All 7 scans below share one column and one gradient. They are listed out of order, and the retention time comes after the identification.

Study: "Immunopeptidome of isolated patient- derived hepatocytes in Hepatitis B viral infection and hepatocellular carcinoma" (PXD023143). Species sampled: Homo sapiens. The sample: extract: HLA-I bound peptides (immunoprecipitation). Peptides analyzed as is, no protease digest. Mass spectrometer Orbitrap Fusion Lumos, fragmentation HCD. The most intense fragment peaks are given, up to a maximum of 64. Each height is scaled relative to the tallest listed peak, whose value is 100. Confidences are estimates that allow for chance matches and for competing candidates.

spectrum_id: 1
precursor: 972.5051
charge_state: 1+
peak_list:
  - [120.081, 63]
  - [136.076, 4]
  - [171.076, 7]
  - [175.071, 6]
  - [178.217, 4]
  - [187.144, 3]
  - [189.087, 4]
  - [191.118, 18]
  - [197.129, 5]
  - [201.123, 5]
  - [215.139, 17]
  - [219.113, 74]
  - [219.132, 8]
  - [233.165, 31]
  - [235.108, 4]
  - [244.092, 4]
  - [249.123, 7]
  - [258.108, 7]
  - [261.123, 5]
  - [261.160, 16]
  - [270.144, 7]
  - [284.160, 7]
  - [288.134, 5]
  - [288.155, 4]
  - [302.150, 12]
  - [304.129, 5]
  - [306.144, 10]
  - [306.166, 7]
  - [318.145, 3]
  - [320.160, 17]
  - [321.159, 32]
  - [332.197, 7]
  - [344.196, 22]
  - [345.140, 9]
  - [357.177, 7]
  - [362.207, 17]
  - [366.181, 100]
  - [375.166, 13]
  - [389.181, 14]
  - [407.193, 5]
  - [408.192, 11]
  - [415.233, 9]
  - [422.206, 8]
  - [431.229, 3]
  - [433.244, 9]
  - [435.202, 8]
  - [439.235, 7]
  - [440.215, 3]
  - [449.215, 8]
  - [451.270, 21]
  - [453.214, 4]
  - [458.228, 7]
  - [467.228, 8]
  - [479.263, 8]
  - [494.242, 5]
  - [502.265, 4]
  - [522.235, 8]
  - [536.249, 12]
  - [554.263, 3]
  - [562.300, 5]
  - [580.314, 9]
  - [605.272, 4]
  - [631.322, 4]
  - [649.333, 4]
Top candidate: FAFITSSSL [very strong, 99%]
Fragment matches:
* 219.132 = y2+ +SL
* 306.166 = y3+ +S
* 494.242 = y5+ +TS
* 219.113 = b2+ +FA
* 366.181 = b3+ +F
* 479.263 = b4+ +I
* 580.314 = b5+ +T
* 201.123 = y2-H2O+
* 288.155 = y3-H2O+
* 562.300 = b5-H2O+
* 649.333 = b6-H2O+
* 191.118 = a2+
* 451.270 = a4+
* 332.197 = int AFI
* 344.196 = int FIT-H2O
* 362.207 = int FIT
* 433.244 = int AFIT
* 120.081 = immonium F
RT (min): 83.6

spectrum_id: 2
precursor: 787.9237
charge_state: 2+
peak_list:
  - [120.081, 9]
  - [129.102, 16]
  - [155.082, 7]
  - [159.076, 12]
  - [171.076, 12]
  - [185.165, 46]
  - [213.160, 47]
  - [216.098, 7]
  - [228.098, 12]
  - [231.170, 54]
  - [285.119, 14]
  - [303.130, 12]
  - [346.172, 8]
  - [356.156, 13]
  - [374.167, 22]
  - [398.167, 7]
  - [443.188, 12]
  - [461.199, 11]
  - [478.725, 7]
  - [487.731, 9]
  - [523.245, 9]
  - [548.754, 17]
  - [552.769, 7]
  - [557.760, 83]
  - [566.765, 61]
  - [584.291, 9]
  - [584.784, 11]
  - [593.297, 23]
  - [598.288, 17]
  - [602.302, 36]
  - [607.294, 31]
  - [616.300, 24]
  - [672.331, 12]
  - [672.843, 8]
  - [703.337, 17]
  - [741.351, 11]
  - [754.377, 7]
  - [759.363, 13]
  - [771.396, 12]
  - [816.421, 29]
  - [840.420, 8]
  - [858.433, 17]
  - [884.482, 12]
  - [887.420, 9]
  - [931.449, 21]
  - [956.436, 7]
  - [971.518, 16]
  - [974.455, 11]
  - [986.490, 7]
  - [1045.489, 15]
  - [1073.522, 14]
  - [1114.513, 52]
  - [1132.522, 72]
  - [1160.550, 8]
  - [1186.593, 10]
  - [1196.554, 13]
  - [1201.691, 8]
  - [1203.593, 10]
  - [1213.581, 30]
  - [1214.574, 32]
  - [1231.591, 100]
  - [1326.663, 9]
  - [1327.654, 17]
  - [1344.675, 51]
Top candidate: ASSGASGGKIDNSVLVL [very strong, 99%]
Fragment matches:
* 231.170 = y2+ +VL
* 159.076 = b2+ +AS
* 303.130 = b4+ +SG
* 374.167 = b5+ +A
* 461.199 = b6+ +S
* 703.337 = b9+ +GGK
* 816.421 = b10+ +I
* 931.449 = b11+ +D
* 1045.489 = b12+ +N
* 523.245 = b12++
* 1132.522 = b13+ +S
* 566.765 = b13++
* 1231.591 = b14+ +V
* 616.300 = b14++
* 1344.675 = b15+ +L
* 672.843 = b15++
* 213.160 = y2-H2O+
* 228.098 = b3-H2O+
* 285.119 = b4-H2O+
* 356.156 = b5-H2O+
* 443.188 = b6-H2O+
* 1114.513 = b13-H2O+
* 557.760 = b13-H2O++
* 1213.581 = b14-H2O+
* 1214.574 = b14-NH3+
* 607.294 = b14-H2O++
* 1326.663 = b15-H2O+
* 1327.654 = b15-NH3+
* 346.172 = a5+
* 1203.593 = a14+
* 216.098 = int SGA
RT (min): 65.7

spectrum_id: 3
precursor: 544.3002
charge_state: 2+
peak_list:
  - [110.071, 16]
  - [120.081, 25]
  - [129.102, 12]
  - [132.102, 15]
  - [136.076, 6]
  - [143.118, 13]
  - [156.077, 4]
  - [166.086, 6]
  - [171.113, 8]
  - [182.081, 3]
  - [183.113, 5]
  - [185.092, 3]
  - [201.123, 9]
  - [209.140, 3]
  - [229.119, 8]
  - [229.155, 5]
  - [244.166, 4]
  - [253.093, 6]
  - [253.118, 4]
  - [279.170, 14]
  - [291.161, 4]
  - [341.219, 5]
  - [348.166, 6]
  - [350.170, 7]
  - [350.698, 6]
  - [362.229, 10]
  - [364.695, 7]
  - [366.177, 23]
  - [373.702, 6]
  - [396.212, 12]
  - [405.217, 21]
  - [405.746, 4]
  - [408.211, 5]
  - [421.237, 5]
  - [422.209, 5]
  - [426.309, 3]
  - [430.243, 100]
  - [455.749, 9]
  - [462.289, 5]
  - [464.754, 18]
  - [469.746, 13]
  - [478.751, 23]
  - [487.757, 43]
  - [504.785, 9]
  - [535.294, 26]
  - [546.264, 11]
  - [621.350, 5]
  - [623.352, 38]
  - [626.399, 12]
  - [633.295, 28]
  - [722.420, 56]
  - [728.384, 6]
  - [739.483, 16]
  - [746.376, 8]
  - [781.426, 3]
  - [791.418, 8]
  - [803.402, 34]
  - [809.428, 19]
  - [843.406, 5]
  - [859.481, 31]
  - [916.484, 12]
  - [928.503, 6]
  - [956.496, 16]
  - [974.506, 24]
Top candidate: LDHVRTSFL [very strong, 99%]
Fragment matches:
* 132.102 = y1+ +L
* 279.170 = y2+ +F
* 623.352 = y5+ +RTS
* 722.420 = y6+ +V
* 859.481 = y7+ +H
* 430.243 = y7++
* 974.506 = y8+ +D
* 487.757 = y8++
* 229.119 = b2+ +LD
* 366.177 = b3+ +H
* 621.350 = b5+ +VR
* 809.428 = b7+ +TS
* 405.217 = b7++
* 956.496 = b8+ +F
* 478.751 = b8++
* 421.237 = y7-H2O++
* 348.166 = b3-H2O+
* 791.418 = b7-H2O+
* 396.212 = b7-H2O++
* 469.746 = b8-H2O++
* 201.123 = a2+
* 928.503 = a8+
* 535.294 = p-H2O++
* 253.093 = int DH
* 110.071 = immonium H
* 120.081 = immonium F
RT (min): 52.5

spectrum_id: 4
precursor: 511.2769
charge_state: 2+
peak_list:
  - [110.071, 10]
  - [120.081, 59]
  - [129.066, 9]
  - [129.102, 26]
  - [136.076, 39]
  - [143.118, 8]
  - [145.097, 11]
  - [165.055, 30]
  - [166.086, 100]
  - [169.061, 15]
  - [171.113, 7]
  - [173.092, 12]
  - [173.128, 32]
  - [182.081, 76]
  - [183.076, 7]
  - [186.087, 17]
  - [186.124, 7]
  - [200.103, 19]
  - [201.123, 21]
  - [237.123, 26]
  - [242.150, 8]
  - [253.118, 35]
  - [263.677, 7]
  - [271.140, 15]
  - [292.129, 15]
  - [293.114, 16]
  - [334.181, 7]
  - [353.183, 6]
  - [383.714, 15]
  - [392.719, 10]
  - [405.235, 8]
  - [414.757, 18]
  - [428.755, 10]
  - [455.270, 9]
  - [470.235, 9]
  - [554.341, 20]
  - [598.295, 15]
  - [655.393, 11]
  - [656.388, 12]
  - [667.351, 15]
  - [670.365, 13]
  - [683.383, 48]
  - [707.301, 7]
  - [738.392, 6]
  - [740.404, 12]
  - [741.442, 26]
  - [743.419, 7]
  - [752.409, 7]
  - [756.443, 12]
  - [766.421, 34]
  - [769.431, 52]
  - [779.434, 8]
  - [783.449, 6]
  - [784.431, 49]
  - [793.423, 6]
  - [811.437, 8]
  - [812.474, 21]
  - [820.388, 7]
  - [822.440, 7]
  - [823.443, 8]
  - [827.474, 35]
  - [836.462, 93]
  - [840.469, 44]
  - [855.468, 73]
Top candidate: GQGTRLGVAY [very strong, 99%]
Fragment matches:
* 182.081 = y1+ +Y
* 253.118 = y2+ +A
* 779.434 = y7+
* 836.462 = y8+ +G
* 186.087 = b2+ +GQ
* 670.365 = b7+
* 769.431 = b8+ +V
* 840.469 = b9+ +A
* 169.061 = b2-NH3+
* 752.409 = b8-NH3+
* 823.443 = b9-NH3+
* 812.474 = a9+
* 136.076 = immonium Y
RT (min): 45.0

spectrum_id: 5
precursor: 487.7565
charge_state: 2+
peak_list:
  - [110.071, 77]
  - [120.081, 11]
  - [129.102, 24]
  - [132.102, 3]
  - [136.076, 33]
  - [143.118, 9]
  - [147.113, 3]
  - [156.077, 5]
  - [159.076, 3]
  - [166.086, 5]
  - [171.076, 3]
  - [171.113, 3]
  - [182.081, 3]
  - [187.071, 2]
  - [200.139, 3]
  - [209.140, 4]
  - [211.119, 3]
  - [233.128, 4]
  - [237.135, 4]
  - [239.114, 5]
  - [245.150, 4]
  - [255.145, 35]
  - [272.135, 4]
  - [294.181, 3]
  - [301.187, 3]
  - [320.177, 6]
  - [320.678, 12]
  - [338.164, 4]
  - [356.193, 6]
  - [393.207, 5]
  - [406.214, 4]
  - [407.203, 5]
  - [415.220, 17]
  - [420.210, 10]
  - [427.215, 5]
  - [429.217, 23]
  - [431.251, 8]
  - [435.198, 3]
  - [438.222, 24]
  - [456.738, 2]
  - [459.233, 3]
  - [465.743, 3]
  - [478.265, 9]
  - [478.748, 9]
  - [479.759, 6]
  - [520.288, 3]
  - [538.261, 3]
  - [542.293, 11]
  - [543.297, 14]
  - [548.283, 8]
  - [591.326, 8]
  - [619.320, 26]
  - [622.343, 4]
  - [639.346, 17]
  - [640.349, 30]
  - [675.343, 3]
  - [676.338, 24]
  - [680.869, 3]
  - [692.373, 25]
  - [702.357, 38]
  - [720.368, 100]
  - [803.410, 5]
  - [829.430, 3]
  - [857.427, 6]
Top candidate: RDYLATHV [very strong, 99%]
Fragment matches:
* 255.145 = y2+ +HV
* 356.193 = y3+ +T
* 272.135 = b2+ +RD
* 435.198 = b3+ +Y
* 548.283 = b4+ +L
* 619.320 = b5+ +A
* 720.368 = b6+ +T
* 857.427 = b7+ +H
* 429.217 = b7++
* 237.135 = y2-H2O+
* 702.357 = b6-H2O+
* 420.210 = b7-H2O++
* 407.203 = a3+
* 520.288 = a4+
* 591.326 = a5+
* 692.373 = a6+
* 829.430 = a7+
* 478.748 = p-H2O++
* 211.119 = int TH-CO
* 239.114 = int TH
* 110.071 = immonium H
* 136.076 = immonium Y
RT (min): 39.9

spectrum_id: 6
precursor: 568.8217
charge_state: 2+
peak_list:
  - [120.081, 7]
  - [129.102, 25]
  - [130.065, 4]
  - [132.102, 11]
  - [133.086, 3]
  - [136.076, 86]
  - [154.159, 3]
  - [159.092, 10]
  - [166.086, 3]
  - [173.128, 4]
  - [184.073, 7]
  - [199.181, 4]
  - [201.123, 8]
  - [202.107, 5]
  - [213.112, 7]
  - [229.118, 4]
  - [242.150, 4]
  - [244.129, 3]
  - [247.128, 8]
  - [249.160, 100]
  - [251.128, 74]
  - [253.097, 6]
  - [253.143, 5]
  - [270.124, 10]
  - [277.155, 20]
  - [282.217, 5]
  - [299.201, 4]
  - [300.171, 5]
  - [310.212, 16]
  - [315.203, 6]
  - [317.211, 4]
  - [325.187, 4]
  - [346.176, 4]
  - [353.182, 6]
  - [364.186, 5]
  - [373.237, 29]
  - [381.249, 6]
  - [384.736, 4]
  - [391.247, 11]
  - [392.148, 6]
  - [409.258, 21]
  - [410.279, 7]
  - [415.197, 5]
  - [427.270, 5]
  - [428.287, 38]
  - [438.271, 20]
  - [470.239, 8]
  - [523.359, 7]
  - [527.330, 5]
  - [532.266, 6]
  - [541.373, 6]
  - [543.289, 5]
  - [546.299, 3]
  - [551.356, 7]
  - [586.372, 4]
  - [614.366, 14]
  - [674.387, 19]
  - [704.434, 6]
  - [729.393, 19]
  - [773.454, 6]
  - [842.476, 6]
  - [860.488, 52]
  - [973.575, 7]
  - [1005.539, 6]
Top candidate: YLSVKIWDL [very strong, 99%]
Fragment matches:
* 132.102 = y1+ +L
* 247.128 = y2+ +D
* 674.387 = y5+ +KIW
* 773.454 = y6+ +V
* 860.488 = y7+ +S
* 973.575 = y8+ +L
* 277.155 = b2+ +YL
* 364.186 = b3+ +S
* 704.434 = b6+ +VKI
* 1005.539 = b8+ +WD
* 229.118 = y2-H2O+
* 415.197 = y3-H2O+
* 842.476 = y7-H2O+
* 346.176 = b3-H2O+
* 249.160 = a2+
* 173.128 = int LS-CO
* 201.123 = int LS
* 300.171 = int IW
* 315.203 = int SVK
* 428.287 = int LSVK
* 527.330 = int VKIW
* 543.289 = int KIWD
* 136.076 = immonium Y
* 159.092 = immonium W
RT (min): 85.5

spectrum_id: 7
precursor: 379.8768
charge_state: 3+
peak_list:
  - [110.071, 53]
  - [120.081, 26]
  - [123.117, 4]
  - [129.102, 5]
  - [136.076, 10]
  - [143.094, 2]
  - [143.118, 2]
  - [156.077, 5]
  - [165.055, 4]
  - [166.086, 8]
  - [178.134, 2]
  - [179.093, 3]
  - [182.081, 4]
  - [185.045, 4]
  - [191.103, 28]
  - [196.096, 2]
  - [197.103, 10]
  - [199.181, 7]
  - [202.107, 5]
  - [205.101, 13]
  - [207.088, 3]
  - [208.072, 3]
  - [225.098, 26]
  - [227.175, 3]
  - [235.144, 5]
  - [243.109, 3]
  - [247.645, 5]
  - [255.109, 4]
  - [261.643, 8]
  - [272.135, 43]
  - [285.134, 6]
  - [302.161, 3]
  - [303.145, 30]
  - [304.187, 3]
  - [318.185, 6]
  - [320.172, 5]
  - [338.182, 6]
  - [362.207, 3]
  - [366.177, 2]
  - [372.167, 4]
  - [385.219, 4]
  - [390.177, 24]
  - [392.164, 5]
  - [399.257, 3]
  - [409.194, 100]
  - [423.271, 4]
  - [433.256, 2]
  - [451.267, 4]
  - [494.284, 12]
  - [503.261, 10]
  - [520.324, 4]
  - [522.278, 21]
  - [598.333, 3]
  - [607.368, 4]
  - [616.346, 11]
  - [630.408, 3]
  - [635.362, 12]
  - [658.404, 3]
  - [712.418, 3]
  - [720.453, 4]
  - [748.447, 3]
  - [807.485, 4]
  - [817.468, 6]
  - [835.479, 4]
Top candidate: RDHILISHF [very strong, 99%]
Fragment matches:
* 166.086 = y1+ +F
* 303.145 = y2+ +H
* 390.177 = y3+ +S
* 503.261 = y4+ +I
* 616.346 = y5+ +L
* 272.135 = b2+ +RD
* 409.194 = b3+ +H
* 205.101 = b3++
* 522.278 = b4+ +I
* 261.643 = b4++
* 635.362 = b5+ +L
* 318.185 = b5++
* 748.447 = b6+ +I
* 835.479 = b7+ +S
* 285.134 = y2-H2O+
* 372.167 = y3-H2O+
* 598.333 = y5-H2O+
* 255.109 = b2-NH3+
* 392.164 = b3-NH3+
* 196.096 = b3-H2O++
* 817.468 = b7-H2O+
* 494.284 = a4+
* 607.368 = a5+
* 720.453 = a6+
* 807.485 = a7+
* 197.103 = int SH-CO
* 199.181 = int IL-CO
* 207.088 = int SH-H2O
* 225.098 = int SH
* 227.175 = int IL
* 320.172 = int ISH-H2O
* 338.182 = int ISH
* 366.177 = int DHI
* 451.267 = int LISH
* 110.071 = immonium H
* 120.081 = immonium F
RT (min): 46.8